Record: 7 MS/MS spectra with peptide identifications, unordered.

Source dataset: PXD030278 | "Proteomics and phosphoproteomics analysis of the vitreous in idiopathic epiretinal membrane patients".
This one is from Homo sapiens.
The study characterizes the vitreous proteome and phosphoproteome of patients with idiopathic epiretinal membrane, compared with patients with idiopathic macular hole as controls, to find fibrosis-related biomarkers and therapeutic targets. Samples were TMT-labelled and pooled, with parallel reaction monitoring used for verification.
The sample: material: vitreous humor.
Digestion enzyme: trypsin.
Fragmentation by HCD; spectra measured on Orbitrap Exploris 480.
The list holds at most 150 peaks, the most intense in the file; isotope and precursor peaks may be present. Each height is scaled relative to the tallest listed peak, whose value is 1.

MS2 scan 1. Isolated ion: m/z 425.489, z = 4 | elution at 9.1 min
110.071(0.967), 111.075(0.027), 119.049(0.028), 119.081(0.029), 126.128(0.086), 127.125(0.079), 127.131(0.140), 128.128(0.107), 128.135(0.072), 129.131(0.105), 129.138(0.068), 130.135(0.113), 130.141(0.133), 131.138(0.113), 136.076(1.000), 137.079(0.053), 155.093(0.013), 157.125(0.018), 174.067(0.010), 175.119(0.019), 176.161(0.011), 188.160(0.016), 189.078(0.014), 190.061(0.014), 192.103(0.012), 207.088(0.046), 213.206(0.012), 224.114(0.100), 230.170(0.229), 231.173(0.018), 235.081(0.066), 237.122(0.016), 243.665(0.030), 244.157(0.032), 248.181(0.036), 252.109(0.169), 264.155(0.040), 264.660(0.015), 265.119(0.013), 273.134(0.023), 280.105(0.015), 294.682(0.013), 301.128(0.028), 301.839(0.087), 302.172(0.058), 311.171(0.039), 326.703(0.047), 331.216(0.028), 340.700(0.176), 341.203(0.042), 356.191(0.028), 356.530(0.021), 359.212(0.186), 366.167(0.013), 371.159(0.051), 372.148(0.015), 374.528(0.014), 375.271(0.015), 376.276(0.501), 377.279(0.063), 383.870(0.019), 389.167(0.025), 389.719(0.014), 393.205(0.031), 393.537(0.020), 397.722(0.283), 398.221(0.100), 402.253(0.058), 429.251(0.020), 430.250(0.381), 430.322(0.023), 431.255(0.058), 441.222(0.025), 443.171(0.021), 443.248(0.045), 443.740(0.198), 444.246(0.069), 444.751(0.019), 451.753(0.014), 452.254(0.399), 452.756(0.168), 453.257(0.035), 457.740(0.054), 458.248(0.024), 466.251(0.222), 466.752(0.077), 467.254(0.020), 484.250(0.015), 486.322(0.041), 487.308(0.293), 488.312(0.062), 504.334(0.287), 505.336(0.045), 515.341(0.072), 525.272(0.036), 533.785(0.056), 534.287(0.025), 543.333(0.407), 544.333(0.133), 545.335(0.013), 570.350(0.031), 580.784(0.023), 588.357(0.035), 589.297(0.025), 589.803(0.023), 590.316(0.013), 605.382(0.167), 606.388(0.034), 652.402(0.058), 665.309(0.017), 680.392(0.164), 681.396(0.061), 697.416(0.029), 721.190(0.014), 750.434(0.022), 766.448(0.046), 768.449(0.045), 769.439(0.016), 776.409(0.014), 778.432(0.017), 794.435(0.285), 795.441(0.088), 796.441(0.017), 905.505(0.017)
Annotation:
110.071 → Imm-H
111.075 → Imm-H 13C
126.128 → reporter
127.125 → reporter
127.131 → reporter
128.128 → reporter
128.135 → reporter
129.131 → reporter
129.138 → reporter
130.135 → reporter
130.141 → reporter
131.138 → reporter
136.076 → Imm-Y
137.079 → Imm-Y 13C
224.114 → HN-28 internal
230.170 → intact tag
231.173 → intact tag 13C
237.122 → YT-28 internal
244.157 → y2-17^2
252.109 → HN internal
265.119 → YT internal
273.134 → HY-28 internal
294.682 → y3-17^2
301.128 → HY internal
311.171 → b6^3
331.216 → a1
340.700 → b4^2
341.203 → b4^2 13C
359.212 → b1
376.276 → y1
377.279 → y1 13C
389.167 → HNH internal
397.722 → b5^2
398.221 → b5^2 13C
402.253 → a2
430.250 → b2
431.255 → b2 13C
457.740 → b6-17^2
466.251 → b6^2
466.752 → b6^2 13C
467.254 → b6^2 13C2
486.322 → y2-18
487.308 → y2-17
488.312 → y2-17 13C
504.334 → y2
505.336 → y2 13C
515.341 → a3
543.333 → b3
544.333 → b3 13C
545.335 → b3 13C2
588.357 → y3-17
589.297 → b8-18^2
589.803 → b8-18^2 13C
605.382 → y3
606.388 → y3 13C
652.402 → a4
680.392 → b4
681.396 → b4 13C
750.434 → y4-18
768.449 → y4
794.435 → b5
795.441 → b5 13C
796.441 → b5 13C2
905.505 → y5
Match: (+229.16)-EALHNHYTQK(+229.16) - 0.99
Modified residues: a TMT 6/10/11-plex tag on the N-terminus and a TMT 6/10/11-plex tag on K10
Elemental formula: C70[13C]8H121N19[15N]2O21
Calculated mass: 1697.9255 Da
Intensity explained: 79%

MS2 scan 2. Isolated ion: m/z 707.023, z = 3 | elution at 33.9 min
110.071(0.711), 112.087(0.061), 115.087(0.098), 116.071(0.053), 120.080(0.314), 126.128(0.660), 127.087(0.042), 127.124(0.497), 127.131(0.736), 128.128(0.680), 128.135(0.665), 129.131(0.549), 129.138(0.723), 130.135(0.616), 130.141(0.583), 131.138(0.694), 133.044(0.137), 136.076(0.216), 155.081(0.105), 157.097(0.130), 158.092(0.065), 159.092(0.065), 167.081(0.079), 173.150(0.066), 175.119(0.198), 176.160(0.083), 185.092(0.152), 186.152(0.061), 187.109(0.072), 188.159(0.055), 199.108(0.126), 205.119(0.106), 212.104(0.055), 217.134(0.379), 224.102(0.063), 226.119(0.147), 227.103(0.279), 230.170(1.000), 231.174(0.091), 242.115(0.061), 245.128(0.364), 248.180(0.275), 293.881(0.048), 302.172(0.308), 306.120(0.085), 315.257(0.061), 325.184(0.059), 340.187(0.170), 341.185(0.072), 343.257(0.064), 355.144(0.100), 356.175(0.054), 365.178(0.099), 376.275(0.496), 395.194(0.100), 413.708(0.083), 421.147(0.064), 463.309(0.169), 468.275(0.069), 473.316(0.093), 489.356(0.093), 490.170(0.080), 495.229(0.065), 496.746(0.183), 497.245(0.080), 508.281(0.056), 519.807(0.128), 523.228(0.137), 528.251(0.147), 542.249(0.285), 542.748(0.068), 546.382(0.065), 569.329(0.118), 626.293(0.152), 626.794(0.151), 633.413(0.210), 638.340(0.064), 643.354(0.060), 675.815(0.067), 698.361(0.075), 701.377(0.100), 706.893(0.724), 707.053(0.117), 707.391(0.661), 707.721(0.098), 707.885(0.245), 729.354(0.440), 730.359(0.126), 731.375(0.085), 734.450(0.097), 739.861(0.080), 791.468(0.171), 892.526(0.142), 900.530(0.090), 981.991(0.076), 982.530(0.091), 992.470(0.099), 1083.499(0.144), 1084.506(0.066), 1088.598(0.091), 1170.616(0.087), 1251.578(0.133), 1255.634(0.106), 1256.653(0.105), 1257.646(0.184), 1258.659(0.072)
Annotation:
110.071 → Imm-H
126.128 → reporter
127.124 → reporter
127.131 → reporter
128.128 → reporter
128.135 → reporter
129.131 → reporter
129.138 → reporter
130.135 → reporter
130.141 → reporter
131.138 → reporter
133.044 → Imm-C(cam)
187.109 → y2-18
205.119 → y2
212.104 → GGP internal
224.102 → GPS-18 internal
230.170 → intact tag
231.174 → intact tag 13C
242.115 → GPS internal
302.172 → y3
340.187 → PEL internal
341.185 → y4-18
355.144 → C(+57.02)PP internal
356.175 → b4-18^2
365.178 → b4^2
395.194 → PAPE internal
413.708 → b5^2
468.275 → b2
542.249 → b7^2
542.748 → b7^2 13C
569.329 → b3
626.293 → b9^2
626.794 → b9^2 13C
729.354 → b4
730.359 → b4 13C
992.470 → b17-18^2
1083.499 → b7
1084.506 → b7 13C
1251.578 → b9
Match: (+229.16)-THTC(+57.02)PPC(+57.02)PAPELLGGPSV - 0.85; or other - 0.15
Modified residues: a TMT 6/10/11-plex tag on the N-terminus, carbamidomethylation on C4 and carbamidomethylation on C7
Elemental formula: C89[13C]4H148N23[15N]O28S2
Calculated mass: 2118.0441 Da
Intensity explained: 55%

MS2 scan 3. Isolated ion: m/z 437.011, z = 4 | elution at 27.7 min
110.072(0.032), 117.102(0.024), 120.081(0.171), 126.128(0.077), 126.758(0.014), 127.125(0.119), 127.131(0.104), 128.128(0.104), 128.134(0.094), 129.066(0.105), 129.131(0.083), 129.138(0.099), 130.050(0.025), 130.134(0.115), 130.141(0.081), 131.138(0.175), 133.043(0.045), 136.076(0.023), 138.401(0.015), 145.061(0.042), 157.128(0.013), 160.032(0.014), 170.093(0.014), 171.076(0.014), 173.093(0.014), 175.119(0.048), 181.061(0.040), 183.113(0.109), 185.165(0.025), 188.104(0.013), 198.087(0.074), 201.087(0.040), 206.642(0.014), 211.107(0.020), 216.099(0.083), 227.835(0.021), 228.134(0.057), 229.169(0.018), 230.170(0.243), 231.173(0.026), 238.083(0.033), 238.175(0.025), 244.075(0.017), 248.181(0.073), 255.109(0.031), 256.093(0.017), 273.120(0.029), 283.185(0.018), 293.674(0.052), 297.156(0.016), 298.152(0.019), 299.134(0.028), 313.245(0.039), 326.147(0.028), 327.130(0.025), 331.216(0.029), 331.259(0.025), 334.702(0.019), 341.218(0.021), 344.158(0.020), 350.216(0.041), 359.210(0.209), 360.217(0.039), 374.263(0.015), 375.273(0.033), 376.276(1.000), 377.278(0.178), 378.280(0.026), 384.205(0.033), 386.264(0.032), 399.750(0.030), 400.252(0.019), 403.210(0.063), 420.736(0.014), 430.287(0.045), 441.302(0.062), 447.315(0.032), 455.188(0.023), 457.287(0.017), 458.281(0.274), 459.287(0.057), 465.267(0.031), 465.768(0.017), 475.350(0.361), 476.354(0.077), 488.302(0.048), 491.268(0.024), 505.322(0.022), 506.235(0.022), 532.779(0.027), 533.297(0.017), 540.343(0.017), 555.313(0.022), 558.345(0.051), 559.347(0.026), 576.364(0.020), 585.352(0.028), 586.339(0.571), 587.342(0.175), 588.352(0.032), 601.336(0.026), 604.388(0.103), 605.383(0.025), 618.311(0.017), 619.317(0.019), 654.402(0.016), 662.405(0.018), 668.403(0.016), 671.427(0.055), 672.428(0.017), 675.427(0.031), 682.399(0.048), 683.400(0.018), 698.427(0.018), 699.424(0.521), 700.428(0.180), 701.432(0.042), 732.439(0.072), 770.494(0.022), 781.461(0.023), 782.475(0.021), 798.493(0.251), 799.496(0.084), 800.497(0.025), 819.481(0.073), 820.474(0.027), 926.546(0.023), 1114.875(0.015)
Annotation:
126.128 → reporter
127.125 → reporter
127.131 → reporter
128.128 → reporter
128.134 → reporter
129.066 → GA internal
129.131 → reporter
129.138 → reporter
130.134 → reporter
130.141 → reporter
131.138 → reporter
145.061 → SG internal
173.093 → AE-28 internal
188.104 → QS-28 internal
198.087 → QS-18 internal
201.087 → AE internal
216.099 → QS internal
228.134 → VQ internal
230.170 → intact tag
231.173 → intact tag 13C
238.175 → y2^2
255.109 → QSG-18 internal
273.120 → QSG internal
331.216 → a1
341.218 → VQL internal
344.158 → QSGA internal
359.210 → b1
360.217 → b1 13C
376.276 → y1
377.278 → y1 13C
378.280 → y1 13C2
430.287 → a2
458.281 → b2
459.287 → b2 13C
465.267 → y7-18^2
465.768 → y7-18^2 13C
475.350 → y2
476.354 → y2 13C
558.345 → a3
559.347 → a3 13C
586.339 → b3
587.342 → b3 13C
604.388 → y3
671.427 → a4
672.428 → a4 13C
675.427 → y4
682.399 → b4-17
683.400 → b4-17 13C
699.424 → b4
700.428 → b4 13C
701.432 → b4 13C2
732.439 → y5
770.494 → a5
781.461 → b5-17
798.493 → b5
799.496 → b5 13C
800.497 → b5 13C2
819.481 → y6
926.546 → b6
Match: (+229.16)-EVQLVQSGAEVK(+229.16) - 0.99
Modified residues: a TMT 6/10/11-plex tag on the N-terminus and a TMT 6/10/11-plex tag on K12
Elemental formula: C71[13C]8H135N17[15N]2O24
Calculated mass: 1744.0136 Da
Intensity explained: 77%

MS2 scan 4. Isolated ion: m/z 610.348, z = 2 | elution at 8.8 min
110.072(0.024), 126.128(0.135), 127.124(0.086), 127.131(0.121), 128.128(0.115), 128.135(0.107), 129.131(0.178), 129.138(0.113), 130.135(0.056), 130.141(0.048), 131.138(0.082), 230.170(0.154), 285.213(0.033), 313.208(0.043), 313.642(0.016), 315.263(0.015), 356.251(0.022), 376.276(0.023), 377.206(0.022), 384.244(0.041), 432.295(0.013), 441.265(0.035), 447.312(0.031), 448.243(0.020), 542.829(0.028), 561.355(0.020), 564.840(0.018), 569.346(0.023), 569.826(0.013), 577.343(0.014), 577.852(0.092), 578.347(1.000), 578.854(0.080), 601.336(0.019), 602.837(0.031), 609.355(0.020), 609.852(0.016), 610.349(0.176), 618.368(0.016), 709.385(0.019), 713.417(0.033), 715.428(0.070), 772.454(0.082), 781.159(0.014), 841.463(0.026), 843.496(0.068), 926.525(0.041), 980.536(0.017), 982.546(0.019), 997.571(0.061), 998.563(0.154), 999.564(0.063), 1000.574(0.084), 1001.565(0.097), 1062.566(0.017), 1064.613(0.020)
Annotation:
126.128 → reporter
127.124 → reporter
127.131 → reporter
128.128 → reporter
128.135 → reporter
129.131 → reporter
129.138 → reporter
130.135 → reporter
130.141 → reporter
131.138 → reporter
230.170 → intact tag
376.276 → y1
377.206 → b1
384.244 → b2-64
441.265 → b3-64
447.312 → y2
448.243 → b2
561.355 → y3
578.347 → precursor-64^2
578.854 → precursor-64^2 13C
601.336 → precursor-18^2
610.349 → precursor^2
618.368 → y4
709.385 → b6-64
715.428 → y5
772.454 → y6
843.496 → y7
Match: (+229.16)-M(+15.99)AGPGNAK(+229.16) - 0.90
Modified residues: a TMT 6/10/11-plex tag on the N-terminus, oxidation on M1 and a TMT 6/10/11-plex tag on K8
Elemental formula: C46[13C]8H92N12[15N]2O15S
Calculated mass: 1218.6796 Da
Intensity explained: 73%
Protein: Dystroglycan 1 (DAG1, Q14118)
Organism: Homo sapiens

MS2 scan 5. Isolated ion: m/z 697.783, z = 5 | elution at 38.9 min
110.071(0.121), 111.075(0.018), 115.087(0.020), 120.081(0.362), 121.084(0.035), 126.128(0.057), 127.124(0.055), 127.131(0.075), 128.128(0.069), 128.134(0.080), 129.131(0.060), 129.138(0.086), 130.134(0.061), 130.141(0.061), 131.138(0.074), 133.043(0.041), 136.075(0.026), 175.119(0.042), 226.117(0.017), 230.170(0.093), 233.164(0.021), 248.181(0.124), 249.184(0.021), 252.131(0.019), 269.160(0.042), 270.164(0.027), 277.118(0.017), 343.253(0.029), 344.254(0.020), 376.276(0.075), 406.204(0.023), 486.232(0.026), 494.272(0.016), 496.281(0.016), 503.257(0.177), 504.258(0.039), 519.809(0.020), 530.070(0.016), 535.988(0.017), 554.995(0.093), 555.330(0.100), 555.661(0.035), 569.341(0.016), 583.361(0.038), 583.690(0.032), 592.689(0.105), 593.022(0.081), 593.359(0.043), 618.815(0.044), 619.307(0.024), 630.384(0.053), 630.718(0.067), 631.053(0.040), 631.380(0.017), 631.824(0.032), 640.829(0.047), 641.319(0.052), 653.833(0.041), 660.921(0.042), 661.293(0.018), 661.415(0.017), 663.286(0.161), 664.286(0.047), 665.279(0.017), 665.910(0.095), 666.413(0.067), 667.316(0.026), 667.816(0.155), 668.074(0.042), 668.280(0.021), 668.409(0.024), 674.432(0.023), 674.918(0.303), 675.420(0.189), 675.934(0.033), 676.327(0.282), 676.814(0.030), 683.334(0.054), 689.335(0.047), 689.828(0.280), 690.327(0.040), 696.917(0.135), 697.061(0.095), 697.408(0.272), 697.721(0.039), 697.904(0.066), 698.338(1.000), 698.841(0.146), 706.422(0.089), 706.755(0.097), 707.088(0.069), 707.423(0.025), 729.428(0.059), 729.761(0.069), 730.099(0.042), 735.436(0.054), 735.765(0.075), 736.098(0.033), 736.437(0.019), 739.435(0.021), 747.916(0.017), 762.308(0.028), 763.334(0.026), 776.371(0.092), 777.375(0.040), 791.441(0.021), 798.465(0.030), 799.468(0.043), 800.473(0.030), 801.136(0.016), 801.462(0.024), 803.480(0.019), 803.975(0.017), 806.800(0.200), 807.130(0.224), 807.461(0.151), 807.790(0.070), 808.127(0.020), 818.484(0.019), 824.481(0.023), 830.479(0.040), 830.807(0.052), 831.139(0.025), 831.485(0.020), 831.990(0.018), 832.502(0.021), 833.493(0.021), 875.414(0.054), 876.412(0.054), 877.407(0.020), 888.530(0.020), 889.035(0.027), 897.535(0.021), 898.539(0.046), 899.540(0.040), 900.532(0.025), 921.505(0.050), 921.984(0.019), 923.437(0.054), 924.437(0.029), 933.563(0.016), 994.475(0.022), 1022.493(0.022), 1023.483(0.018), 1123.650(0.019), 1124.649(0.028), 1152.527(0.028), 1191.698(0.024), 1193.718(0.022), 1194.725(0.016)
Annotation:
110.071 → Imm-H
111.075 → Imm-H 13C
120.081 → Imm-F
121.084 → Imm-F 13C
126.128 → reporter
127.124 → reporter
127.131 → reporter
128.128 → reporter
128.134 → reporter
129.131 → reporter
129.138 → reporter
130.134 → reporter
130.141 → reporter
131.138 → reporter
133.043 → Imm-C(cam)
175.119 → y1
230.170 → intact tag
252.131 → y5^2
406.204 → y4
486.232 → y5-17
503.257 → y5
504.258 → y5 13C
535.988 → b10^3
554.995 → b11^3
555.330 → b11^3 13C
555.661 → b11^3 13C2
592.689 → b12^3
593.022 → b12^3 13C
593.359 → b12^3 13C2
630.384 → b13^3
630.718 → b13^3 13C
631.053 → b13^3 13C2
663.286 → y6
664.286 → y6 13C
668.074 → b14^3
668.409 → b14^3 13C
706.422 → b15^3
706.755 → b15^3 13C
707.088 → b15^3 13C2
707.423 → b15^3 13C3
735.436 → b16^3
735.765 → b16^3 13C
736.098 → b16^3 13C2
736.437 → b16^3 13C3
776.371 → y7
777.375 → y7 13C
803.480 → b10^2
803.975 → b10^2 13C
806.800 → b18^3
807.130 → b18^3 13C
807.461 → b18^3 13C2
807.790 → b18^3 13C3
830.479 → b19^3
830.807 → b19^3 13C
831.139 → b19^3 13C2
888.530 → b12^2
889.035 → b12^2 13C
923.437 → y8
924.437 → y8 13C
994.475 → y9
Match: (+229.16)-RLEK(+229.16)EVGTPHGIILDSVDAAFIC(+57.02)PGSSR at M+2 - 0.99
Modified residues: a TMT 6/10/11-plex tag on the N-terminus, a TMT 6/10/11-plex tag on K4 and carbamidomethylation on C23
Elemental formula: C147[13C]8H254N40[15N]2O46S
Calculated mass: 3481.8757 Da
Intensity explained: 43%
Protein: Hemopexin (HPX, P02790)
Organism: Homo sapiens

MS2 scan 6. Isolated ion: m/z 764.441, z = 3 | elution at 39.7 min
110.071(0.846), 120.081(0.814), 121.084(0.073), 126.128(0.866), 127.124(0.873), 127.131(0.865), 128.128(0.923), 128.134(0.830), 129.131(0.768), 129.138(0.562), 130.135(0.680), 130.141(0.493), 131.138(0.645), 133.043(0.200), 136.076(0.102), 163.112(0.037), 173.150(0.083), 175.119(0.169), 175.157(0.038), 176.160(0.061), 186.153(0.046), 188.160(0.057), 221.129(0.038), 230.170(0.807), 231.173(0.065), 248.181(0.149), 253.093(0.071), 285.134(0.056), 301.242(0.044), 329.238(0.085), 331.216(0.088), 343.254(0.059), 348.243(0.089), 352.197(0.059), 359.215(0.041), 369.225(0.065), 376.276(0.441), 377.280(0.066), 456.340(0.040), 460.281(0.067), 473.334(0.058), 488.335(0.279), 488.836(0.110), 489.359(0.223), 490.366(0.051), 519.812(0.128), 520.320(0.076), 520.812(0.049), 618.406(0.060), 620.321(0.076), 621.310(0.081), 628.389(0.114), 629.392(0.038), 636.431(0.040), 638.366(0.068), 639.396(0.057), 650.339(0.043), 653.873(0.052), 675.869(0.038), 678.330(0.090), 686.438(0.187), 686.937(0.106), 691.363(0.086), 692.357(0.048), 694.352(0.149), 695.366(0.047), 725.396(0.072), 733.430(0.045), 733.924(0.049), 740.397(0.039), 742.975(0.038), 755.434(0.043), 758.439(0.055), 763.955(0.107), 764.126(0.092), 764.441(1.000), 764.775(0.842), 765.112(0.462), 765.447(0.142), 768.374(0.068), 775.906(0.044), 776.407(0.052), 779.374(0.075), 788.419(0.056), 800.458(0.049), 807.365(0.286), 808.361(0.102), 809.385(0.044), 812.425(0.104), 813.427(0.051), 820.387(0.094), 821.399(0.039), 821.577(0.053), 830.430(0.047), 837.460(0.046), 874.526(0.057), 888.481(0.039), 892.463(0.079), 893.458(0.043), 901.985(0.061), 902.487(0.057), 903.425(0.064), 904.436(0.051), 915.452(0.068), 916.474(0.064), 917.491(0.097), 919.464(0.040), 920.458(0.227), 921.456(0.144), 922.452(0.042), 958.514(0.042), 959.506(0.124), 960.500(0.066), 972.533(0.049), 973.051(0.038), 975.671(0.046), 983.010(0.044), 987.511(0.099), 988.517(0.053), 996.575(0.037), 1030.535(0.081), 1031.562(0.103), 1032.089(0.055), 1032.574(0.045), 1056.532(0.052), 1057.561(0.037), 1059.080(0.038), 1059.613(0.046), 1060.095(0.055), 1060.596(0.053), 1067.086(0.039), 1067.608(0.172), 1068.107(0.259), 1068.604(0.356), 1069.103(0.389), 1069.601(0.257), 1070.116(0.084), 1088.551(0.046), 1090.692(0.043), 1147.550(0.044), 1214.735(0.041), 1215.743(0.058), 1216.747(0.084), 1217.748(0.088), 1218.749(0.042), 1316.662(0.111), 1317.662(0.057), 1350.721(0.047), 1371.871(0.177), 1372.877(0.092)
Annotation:
126.128 → reporter
127.124 → reporter
127.131 → reporter
128.128 → reporter
128.134 → reporter
129.131 → reporter
129.138 → reporter
130.135 → reporter
130.141 → reporter
131.138 → reporter
230.170 → intact tag
231.173 → intact tag 13C
331.216 → b1
376.276 → y1
377.280 → y1 13C
488.335 → y4^2
488.836 → y4^2 13C
489.359 → y2
490.366 → y2 13C
618.406 → y3
650.339 → a3
678.330 → b3
686.438 → y8^2
686.937 → y8^2 13C
742.975 → y9^2
758.439 → precursor-18^3
764.441 → precursor^3
764.775 → precursor^3 13C
765.112 → precursor^3 13C2
765.447 → precursor^3 13C3
779.374 → a4
807.365 → b4
837.460 → b10^2
892.463 → a5
893.458 → a5 13C
901.985 → b11^2
902.487 → b11^2 13C
920.458 → b5
921.456 → b5 13C
922.452 → b5 13C2
958.514 → b12^2
972.533 → y12-17^2
975.671 → y4
1088.551 → b7
1090.692 → y5
1316.662 → b9
1317.662 → b9 13C
1371.871 → y8
1372.877 → y8 13C
Match: (+229.16)-TW(+31.99)EEIPALDK(+229.16)ELK(+229.16) - 0.85; or other - 0.15
Modified residues: a TMT 6/10/11-plex tag on the N-terminus, dioxidation on W2, a TMT 6/10/11-plex tag on K10 and a TMT 6/10/11-plex tag on K13
Elemental formula: C96[13C]12H174N19[15N]3O31
Calculated mass: 2290.3029 Da
Intensity explained: 61%
Protein: Maltose/maltodextrin-binding periplasmic protein (malE, P0AEX9)
Organism: Escherichia coli

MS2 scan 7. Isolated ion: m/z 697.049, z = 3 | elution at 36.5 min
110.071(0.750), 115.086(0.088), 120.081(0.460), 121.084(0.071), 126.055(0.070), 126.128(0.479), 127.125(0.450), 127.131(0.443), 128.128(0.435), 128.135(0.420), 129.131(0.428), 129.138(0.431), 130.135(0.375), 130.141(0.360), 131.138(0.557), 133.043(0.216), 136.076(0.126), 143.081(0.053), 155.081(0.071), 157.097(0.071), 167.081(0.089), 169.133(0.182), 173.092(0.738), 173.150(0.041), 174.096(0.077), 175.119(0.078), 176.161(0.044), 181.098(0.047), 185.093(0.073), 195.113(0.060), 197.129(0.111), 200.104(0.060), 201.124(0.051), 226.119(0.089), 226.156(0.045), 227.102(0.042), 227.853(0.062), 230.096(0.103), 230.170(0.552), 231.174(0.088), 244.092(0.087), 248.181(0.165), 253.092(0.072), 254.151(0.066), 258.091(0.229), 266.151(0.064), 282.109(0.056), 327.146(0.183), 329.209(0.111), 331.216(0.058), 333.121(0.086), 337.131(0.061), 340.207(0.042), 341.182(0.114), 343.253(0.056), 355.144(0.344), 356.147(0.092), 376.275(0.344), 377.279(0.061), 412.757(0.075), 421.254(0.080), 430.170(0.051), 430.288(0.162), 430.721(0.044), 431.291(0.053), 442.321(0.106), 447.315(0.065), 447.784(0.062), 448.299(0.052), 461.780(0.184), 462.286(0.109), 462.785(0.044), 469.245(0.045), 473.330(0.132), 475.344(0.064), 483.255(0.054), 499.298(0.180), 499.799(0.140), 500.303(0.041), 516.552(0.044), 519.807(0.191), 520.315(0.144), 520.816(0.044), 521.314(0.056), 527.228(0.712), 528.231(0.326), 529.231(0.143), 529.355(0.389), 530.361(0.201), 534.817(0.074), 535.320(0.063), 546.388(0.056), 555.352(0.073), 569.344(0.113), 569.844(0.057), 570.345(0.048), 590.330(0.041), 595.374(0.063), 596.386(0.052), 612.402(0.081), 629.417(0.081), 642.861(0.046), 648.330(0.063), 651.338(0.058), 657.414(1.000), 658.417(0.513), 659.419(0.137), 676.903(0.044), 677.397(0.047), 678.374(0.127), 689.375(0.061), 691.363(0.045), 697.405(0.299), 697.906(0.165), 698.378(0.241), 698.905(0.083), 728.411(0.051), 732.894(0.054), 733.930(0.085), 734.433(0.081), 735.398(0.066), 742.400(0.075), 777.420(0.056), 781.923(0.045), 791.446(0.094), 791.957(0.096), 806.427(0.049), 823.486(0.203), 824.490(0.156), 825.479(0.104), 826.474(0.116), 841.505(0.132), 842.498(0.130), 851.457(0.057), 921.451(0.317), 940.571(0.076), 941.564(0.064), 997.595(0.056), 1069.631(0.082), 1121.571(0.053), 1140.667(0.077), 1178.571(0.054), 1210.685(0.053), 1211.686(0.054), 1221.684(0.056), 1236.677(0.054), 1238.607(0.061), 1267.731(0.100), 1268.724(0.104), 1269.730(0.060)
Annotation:
126.128 → reporter
127.125 → reporter
127.131 → reporter
128.128 → reporter
128.135 → reporter
129.131 → reporter
129.138 → reporter
130.135 → reporter
130.141 → reporter
131.138 → reporter
133.043 → Imm-C(cam)
155.081 → y2-18
173.092 → y2
174.096 → y2 13C
200.104 → GAA internal
226.119 → AGP internal
230.170 → intact tag
231.174 → intact tag 13C
254.151 → GPV internal
331.216 → b1
333.121 → y3
341.182 → PSVG internal
355.144 → PPC(+57.02) internal
356.147 → PPC(+57.02) internal 13C
430.170 → y4
430.288 → b2
431.291 → b2 13C
483.255 → PSVGAA internal
527.228 → y5
528.231 → y5 13C
529.231 → y5 13C2
529.355 → b3
530.361 → b3 13C
629.417 → a4
657.414 → b4
658.417 → b4 13C
659.419 → b4 13C2
691.363 → precursor-17^3
823.486 → b6-18
824.490 → b6-18 13C
841.505 → b6
940.571 → b7
997.595 → b8
1210.685 → b11
1211.686 → b11 13C
1267.731 → b12
1268.724 → b12 13C
1269.730 → b12 13C2
Match: (+229.16)-TVVQPSVGAAAGPVVPPC(+57.02)PG - 0.99
Modified residues: a TMT 6/10/11-plex tag on the N-terminus and carbamidomethylation on C18
Elemental formula: C90[13C]4H154N23[15N]O27S
Calculated mass: 2088.1241 Da
Intensity explained: 54%
Protein: Alpha-2-HS-glycoprotein (AHSG, P02765)
Organism: Homo sapiens